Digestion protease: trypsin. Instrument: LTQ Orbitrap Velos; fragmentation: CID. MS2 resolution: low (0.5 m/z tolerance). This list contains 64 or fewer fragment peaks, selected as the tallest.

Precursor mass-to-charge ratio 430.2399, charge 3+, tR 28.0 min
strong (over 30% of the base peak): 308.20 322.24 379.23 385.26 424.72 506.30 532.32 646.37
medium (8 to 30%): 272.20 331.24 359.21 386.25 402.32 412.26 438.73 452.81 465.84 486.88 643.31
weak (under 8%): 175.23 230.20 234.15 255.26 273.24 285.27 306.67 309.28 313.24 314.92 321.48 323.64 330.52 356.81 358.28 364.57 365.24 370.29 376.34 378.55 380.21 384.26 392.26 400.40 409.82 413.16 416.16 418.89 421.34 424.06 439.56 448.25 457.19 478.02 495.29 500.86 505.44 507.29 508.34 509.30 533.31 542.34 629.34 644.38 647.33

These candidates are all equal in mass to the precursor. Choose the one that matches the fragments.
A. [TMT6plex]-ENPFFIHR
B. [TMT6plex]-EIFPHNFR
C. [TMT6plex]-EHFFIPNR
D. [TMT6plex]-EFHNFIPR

D, peptide [TMT6plex]-EFHNFIPR.

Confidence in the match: very strong
Marked peaks:
b4++	379.23
y5+	646.37
b3++	322.24
y4+	532.32
b2+	506.30
y3+	385.26
b5++	452.81
b1+	359.21
b3+	643.31
y7++	465.84
y2+	272.20
a1+	331.24
y3+ 13C	386.25
y5+ 13C	647.33
b6++	509.30
y4+ 13C	533.31
y6++	392.26
y1+	175.23
b3+ 13C	644.38
b2+ 13C	507.29